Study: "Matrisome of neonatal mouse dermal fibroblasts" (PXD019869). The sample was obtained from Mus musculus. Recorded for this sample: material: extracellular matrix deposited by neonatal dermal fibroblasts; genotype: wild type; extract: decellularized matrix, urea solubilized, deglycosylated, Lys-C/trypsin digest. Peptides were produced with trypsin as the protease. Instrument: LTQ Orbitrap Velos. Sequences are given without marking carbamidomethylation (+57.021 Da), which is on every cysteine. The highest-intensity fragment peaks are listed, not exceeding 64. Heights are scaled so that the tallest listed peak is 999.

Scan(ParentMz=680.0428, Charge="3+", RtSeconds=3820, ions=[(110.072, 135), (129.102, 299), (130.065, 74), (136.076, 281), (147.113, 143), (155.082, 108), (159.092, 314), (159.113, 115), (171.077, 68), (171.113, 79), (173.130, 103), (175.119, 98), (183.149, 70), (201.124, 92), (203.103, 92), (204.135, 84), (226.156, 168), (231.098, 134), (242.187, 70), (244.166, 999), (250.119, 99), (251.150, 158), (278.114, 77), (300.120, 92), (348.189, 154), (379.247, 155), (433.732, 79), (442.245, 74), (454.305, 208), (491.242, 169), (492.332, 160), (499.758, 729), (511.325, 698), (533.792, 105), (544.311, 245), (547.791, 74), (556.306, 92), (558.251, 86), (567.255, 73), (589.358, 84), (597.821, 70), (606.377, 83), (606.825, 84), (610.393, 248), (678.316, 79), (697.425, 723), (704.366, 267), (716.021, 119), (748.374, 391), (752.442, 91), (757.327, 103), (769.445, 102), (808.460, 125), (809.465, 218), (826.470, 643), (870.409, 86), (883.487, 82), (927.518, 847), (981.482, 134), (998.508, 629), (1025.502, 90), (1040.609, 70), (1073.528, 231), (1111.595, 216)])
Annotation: y1 at 147.113 | y2 at 244.166 | y4 at 454.305 | y5 at 511.325 | y6 at 610.393 | y7 at 697.425 | y8 at 826.470 | y9 at 927.518 | y10 at 1040.609 | b2 at 242.187 | b3 at 379.247 | b4 at 492.332 | b5 at 606.377 | b6 at 769.445 | b7 at 883.487 | b7++ at 442.245 | b8 at 998.508 | b8++ at 499.758 | b9 at 1111.595 | b9++ at 556.306 | b10++ at 606.825 | y1-H2O at 129.102 | y2-H2O at 226.156 | y8-H2O at 808.460 | b7-NH3++ at 433.732 | b8-NH3 at 981.482 | b8-NH3++ at 491.242 | b9-NH3++ at 547.791 | b10-H2O++ at 597.821 | internal GP at 155.082 | internal TE-CO at 203.103 | internal TE at 231.098 | internal NY-CO at 250.119 | internal LH at 251.150 | internal NY at 278.114 | immonium H at 110.072 | immonium Y at 136.076
Proposed peptide: KLHINYNN(deam)LTESVGPLPK
Posterior probability: 0.98
Formula: C92H148N24O28 | Mass error: +8.4 ppm | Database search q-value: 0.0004 | Stretches of unproven order: K1-L2, P15-L16